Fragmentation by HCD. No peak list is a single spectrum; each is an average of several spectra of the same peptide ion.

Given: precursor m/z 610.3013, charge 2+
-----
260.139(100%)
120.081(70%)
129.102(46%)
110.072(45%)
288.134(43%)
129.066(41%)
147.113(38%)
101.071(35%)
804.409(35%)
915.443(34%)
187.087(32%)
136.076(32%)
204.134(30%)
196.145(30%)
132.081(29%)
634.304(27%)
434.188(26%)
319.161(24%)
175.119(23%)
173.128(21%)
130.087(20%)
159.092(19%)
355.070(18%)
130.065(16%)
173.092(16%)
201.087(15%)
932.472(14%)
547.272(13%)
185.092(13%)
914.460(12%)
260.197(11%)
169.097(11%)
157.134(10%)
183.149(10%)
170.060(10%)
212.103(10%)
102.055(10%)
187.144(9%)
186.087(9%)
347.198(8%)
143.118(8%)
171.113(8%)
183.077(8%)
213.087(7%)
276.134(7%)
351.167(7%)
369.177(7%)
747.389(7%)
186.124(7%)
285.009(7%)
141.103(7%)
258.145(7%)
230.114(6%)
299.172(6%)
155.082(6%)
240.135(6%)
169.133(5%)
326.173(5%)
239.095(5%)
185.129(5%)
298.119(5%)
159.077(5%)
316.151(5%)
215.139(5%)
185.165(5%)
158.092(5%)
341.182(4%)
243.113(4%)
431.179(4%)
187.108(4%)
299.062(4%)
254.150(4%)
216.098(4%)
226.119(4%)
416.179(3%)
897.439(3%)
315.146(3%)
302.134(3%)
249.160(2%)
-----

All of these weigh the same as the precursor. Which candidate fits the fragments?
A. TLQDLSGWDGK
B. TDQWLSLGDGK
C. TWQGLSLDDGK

The answer is TWQGLSLDDGK, option C.

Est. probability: 99%
Assignments:
101.071 imm(Q)
129.102 y1-H2O
130.087 y1-NH3
147.113 y1
159.092 imm(W)
186.124 y2-H2O
187.108 y2-NH3
204.134 y2
240.135 internal GLS-H2O
258.145 internal GLS
260.139 a2
288.134 b2
299.172 internal QGL
302.134 y3-NH3
316.151 internal SLD
319.161 y3
416.179 y4-H2O
431.179 internal SLDD
434.188 y4
547.272 y5
634.304 y6
747.389 y7
804.409 y8
914.460 y9-H2O
915.443 y9-NH3
932.472 y9